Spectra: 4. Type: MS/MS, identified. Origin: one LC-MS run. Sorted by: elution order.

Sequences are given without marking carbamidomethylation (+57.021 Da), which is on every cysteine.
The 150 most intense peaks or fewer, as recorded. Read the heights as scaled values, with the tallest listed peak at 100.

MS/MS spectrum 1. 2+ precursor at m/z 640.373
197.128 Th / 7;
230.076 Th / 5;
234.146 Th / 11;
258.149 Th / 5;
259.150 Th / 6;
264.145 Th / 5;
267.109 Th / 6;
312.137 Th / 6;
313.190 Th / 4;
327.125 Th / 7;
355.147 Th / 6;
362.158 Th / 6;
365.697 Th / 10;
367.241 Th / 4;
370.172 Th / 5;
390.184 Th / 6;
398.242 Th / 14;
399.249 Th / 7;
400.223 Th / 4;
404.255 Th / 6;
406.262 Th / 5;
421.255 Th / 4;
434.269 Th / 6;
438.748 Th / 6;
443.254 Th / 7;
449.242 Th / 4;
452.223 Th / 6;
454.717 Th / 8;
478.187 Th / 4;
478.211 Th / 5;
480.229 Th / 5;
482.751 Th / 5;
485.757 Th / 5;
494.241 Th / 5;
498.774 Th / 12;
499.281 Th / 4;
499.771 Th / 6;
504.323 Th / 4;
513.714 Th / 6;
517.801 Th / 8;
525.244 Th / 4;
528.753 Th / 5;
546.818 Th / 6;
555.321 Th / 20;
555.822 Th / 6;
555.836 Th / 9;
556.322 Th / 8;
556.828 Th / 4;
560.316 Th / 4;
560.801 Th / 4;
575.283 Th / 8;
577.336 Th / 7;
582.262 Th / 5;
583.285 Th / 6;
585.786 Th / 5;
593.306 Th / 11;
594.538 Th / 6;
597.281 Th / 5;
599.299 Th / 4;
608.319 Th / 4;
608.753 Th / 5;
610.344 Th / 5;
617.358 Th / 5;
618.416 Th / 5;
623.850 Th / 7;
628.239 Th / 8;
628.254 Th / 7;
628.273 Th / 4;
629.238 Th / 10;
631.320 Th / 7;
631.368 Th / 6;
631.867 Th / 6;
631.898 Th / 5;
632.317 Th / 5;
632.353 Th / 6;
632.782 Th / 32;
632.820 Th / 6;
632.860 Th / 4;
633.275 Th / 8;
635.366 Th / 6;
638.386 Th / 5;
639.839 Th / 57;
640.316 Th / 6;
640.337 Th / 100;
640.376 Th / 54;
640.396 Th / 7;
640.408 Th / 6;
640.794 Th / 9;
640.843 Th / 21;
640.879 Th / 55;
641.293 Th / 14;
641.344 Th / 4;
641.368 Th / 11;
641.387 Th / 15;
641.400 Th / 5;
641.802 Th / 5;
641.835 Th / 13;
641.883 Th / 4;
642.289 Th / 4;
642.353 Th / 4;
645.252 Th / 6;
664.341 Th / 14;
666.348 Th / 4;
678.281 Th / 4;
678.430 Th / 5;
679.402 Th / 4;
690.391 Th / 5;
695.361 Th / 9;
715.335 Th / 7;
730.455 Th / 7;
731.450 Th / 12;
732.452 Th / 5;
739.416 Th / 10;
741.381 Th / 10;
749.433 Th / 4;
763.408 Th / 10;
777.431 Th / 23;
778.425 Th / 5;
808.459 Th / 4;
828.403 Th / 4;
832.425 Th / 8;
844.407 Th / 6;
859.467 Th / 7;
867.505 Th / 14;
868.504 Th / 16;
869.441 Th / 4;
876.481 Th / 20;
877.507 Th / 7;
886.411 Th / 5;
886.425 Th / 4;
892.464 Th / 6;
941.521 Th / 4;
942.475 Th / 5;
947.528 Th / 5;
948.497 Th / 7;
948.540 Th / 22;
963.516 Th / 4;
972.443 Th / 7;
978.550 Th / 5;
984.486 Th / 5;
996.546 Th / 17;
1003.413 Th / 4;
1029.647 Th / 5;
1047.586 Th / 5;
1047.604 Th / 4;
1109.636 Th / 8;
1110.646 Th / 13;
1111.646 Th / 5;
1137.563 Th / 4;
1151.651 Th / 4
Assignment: AVIEHNLVAVSK
Conf.: very strong, 99%
Bond coverage: 9 of 11
Peak labels: precursor²⁺ (640.376), b7 (777.431), y10²⁺ (555.321), b8 (876.481), y9 (996.546), int. NLVA (398.242), y8 (867.505), b6 (664.341), y9²⁺ (498.774), y2 (234.146), y10 (1109.636), y10²⁺ iso2 (556.322), y7 (730.455), b8-NH3 (859.467), int. NLVA iso1 (399.249), precursor-NH3²⁺ (631.867), y10²⁺ iso1 (555.822), b8²⁺ (438.748), y4 (404.255), precursor-H2O²⁺ (631.368), b9 (947.528), y9-H2O (978.550), a7 (749.433), y10²⁺ iso3 (556.828)

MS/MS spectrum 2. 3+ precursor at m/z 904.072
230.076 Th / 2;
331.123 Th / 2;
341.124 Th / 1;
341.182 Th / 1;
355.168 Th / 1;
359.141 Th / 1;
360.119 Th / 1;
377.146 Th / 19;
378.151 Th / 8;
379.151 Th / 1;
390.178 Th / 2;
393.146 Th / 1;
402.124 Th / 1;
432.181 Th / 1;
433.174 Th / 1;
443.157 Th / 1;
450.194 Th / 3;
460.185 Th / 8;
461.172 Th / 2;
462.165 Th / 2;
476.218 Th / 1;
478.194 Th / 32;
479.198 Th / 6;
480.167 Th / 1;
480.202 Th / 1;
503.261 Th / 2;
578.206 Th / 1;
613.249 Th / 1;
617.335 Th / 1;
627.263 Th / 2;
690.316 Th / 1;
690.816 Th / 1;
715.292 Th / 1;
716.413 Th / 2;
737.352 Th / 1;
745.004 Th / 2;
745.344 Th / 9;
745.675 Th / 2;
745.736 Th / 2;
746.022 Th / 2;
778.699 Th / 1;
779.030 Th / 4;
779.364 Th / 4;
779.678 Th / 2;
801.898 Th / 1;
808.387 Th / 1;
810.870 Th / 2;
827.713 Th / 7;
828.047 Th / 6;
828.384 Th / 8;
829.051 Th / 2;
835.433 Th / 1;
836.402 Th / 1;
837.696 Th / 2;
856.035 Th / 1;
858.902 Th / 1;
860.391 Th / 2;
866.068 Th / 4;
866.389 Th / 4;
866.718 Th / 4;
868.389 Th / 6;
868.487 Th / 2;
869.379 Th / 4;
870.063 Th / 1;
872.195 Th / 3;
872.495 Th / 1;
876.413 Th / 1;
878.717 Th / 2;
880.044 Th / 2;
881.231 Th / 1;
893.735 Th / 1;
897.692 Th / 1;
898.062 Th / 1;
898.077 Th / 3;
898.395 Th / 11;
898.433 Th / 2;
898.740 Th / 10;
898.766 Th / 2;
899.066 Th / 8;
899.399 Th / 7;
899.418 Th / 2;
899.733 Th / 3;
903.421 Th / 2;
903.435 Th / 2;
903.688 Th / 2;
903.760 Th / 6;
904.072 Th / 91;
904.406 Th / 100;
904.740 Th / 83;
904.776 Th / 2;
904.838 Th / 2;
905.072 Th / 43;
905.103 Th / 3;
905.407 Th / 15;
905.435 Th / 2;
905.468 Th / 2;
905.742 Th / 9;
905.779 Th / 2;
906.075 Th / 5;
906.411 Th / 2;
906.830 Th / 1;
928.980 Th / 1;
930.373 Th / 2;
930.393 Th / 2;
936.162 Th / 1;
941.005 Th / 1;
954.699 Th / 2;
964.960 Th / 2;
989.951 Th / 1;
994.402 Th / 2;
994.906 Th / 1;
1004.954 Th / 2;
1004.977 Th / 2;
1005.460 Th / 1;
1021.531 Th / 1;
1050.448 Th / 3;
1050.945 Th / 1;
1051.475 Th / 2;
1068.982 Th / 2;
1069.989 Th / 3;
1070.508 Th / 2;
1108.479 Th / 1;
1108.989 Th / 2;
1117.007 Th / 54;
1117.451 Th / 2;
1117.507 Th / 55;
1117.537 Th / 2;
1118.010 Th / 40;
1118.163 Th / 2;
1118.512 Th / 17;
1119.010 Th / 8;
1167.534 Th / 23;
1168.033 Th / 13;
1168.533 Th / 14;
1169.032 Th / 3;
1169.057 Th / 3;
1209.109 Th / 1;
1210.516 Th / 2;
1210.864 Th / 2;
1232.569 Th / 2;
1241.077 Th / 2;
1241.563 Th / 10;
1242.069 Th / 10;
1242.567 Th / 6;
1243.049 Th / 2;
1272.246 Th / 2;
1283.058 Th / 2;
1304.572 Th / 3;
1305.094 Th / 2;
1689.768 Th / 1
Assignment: NDFTPQEEEQIKKENEWCEEK
Conf.: strong, 90%
Bond coverage: 5 of 20
Peak labels: precursor³⁺ iso1 (904.406), precursor³⁺ (904.072), precursor³⁺ iso2 (904.740), y17²⁺ iso1 (1117.507), y17²⁺ (1117.007), precursor³⁺ iso3 (905.072), y17²⁺ iso2 (1118.010), b4 (478.194), y18²⁺ (1167.534), b3 (377.146), y17²⁺ iso3 (1118.512), y18²⁺ iso2 (1168.533), y18²⁺ iso1 (1168.033), precursor-NH3³⁺ (898.395), y19³⁺ iso2 (828.384), b3 iso1 (378.151), b4-H2O (460.185), y19³⁺ (827.713), y19³⁺ iso1 (828.047), b4 iso1 (479.198), y18²⁺ iso3 (1169.032), y19²⁺ (1241.077), b2 (230.076), b4-NH3 (461.172), y7 (994.402), y10²⁺ iso1 (690.816), int. PQEEE (613.249), b4 iso2 (480.202), y10²⁺ (690.316), b14²⁺ (858.902), b3-NH3 (360.119), precursor-H2O³⁺ (898.062)

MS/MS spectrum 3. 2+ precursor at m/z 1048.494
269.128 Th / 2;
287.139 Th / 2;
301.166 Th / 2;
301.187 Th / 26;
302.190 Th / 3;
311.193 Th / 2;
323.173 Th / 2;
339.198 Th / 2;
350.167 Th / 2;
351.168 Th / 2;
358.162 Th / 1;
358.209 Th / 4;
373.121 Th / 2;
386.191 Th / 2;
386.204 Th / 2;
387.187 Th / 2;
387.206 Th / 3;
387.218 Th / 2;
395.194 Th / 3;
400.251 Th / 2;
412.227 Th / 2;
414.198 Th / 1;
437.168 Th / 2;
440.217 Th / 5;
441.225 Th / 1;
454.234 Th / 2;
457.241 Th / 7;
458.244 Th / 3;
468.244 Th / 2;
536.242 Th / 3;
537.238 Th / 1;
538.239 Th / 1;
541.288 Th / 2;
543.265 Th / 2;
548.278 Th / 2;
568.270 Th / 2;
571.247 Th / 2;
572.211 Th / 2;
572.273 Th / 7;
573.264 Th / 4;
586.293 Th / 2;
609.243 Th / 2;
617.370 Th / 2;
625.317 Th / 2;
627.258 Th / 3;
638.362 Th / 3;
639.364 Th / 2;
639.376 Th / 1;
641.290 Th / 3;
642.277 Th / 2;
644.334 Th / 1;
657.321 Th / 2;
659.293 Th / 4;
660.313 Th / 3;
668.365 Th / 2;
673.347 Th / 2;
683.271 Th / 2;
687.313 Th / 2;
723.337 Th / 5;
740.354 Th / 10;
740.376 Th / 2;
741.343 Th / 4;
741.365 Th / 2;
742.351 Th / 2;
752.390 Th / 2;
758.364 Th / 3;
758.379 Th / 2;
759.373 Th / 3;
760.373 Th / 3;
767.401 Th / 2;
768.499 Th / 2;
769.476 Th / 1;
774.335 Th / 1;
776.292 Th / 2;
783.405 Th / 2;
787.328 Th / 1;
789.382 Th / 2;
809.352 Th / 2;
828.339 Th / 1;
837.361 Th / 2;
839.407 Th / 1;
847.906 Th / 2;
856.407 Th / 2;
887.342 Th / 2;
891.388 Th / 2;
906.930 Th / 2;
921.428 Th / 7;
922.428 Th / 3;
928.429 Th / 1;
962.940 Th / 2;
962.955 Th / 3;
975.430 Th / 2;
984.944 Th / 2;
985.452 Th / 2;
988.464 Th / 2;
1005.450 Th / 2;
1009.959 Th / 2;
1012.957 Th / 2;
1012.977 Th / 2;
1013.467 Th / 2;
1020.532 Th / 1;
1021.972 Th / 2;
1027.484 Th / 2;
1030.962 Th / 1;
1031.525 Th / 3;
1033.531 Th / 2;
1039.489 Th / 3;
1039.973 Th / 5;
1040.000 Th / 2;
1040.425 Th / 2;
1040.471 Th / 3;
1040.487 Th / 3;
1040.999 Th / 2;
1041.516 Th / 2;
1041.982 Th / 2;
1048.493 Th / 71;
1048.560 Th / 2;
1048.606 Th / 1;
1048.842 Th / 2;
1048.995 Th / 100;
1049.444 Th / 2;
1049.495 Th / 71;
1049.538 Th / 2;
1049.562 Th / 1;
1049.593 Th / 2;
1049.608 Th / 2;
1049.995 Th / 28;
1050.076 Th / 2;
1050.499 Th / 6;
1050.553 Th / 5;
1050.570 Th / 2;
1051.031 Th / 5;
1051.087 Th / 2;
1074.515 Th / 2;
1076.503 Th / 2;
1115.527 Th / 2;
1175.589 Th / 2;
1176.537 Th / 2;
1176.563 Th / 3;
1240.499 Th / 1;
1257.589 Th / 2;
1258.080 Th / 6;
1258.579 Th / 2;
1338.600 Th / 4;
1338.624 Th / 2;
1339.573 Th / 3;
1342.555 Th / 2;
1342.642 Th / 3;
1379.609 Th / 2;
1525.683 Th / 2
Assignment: ATNVADSVYTFCETHVPGK
Conf.: very strong, 99%
Bond coverage: 14 of 18
Peak labels: precursor²⁺ (1048.493), y3 (301.187), b8-H2O (740.354), b9 (921.428), b5 (457.241), b6 (572.273), precursor-NH3²⁺ (1039.973), b5-NH3 (440.217), a4 (358.209), b8-NH3 (741.343), b7 (659.293), y3 iso1 (302.190), b5 iso1 (458.244), b7-H2O (641.290), y6 (638.362), precursor-NH3²⁺ iso1 (1040.471), b8 (758.364), b9 iso1 (922.428), precursor-H2O²⁺ (1039.489), y11 (1338.624), b3 (287.139), b18²⁺ (975.430), y7 (767.401), b3-H2O (269.128), y18²⁺ (1012.977), b4 (386.204), b10-NH3 (1005.450), y4 (400.251), y6 iso1 (639.364), y9 (1074.515), b7-NH3 (642.277), b8-NH3 iso1 (742.351)

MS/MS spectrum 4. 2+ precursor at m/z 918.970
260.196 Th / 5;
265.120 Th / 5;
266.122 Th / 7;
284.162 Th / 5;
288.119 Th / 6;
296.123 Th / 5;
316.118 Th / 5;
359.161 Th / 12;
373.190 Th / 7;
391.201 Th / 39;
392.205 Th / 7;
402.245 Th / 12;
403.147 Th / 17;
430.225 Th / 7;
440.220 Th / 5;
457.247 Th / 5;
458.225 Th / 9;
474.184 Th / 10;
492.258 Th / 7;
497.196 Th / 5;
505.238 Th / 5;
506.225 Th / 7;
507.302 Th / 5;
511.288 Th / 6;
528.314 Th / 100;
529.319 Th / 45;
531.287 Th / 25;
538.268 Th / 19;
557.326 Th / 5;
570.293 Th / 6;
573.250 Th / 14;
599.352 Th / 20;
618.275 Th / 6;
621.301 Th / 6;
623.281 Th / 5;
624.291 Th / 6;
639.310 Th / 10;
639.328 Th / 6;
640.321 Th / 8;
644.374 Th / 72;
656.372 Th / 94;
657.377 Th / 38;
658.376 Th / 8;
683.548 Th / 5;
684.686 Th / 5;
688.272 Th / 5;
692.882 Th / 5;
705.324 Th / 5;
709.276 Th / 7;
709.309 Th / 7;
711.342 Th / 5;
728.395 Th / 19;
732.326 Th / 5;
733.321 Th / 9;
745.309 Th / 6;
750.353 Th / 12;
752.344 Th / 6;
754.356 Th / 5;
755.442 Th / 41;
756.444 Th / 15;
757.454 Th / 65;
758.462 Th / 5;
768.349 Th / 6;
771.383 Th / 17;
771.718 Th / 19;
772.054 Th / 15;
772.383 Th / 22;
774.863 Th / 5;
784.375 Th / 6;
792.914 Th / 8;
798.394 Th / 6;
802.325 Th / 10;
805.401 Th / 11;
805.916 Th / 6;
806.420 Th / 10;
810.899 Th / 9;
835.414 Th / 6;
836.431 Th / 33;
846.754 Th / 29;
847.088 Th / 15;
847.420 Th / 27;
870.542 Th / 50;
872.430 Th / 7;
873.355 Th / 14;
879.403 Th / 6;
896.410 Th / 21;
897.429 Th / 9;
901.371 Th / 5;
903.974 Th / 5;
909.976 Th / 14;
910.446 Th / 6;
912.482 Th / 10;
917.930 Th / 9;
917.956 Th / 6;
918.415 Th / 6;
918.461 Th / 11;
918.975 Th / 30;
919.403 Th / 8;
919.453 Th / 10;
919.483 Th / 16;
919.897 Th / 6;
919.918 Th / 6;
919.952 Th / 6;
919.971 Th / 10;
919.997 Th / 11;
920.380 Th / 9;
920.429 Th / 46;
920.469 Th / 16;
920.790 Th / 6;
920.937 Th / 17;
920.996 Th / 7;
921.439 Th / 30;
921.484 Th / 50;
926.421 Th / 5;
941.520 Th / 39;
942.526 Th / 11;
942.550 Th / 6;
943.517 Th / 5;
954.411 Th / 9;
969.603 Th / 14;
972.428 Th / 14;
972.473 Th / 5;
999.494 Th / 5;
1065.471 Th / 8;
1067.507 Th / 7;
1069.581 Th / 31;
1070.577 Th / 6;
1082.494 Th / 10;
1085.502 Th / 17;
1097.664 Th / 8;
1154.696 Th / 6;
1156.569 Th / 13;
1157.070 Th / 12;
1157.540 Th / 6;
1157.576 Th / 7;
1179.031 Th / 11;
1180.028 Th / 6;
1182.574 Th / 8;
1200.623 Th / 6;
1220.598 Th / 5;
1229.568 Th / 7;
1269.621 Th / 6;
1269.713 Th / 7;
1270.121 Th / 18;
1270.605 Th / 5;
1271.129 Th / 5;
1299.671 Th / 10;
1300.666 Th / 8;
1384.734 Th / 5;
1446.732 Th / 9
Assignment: NLYFTEQWVGAPGNLK
Conf.: very strong, 99%
Bond coverage: 11 of 15
Peak labels: y5 (528.314), y7 (656.372), y5 iso1 (529.319), y8 (755.442), y9 (941.520), b3 (391.201), y7 iso1 (657.377), y10 (1069.581), b7 (896.410), y6 (599.352), b4 (538.268), y8 iso1 (756.444), b6-H2O (750.353), y9 iso1 (942.526), y14²⁺ (805.401), b5 (639.310), y12 (1299.671), b8 (1082.494), y13 (1446.732), y12 iso1 (1300.666), y7 iso2 (658.376), b8-NH3 (1065.471), b3-H2O (373.190), int. FTEQ (506.225), b3 iso1 (392.205), y10 iso1 (1070.577), b5-H2O (621.301), precursor-NH3²⁺ (910.446), b6 (768.349), y5-NH3 (511.288), y2 (260.196)

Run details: Organism(s): Adineta vaga. The sample: material: whole animal soluble protein extract. Protein digestion was performed with trypsin. Measurements were performed with timsTOF Pro as the instrument.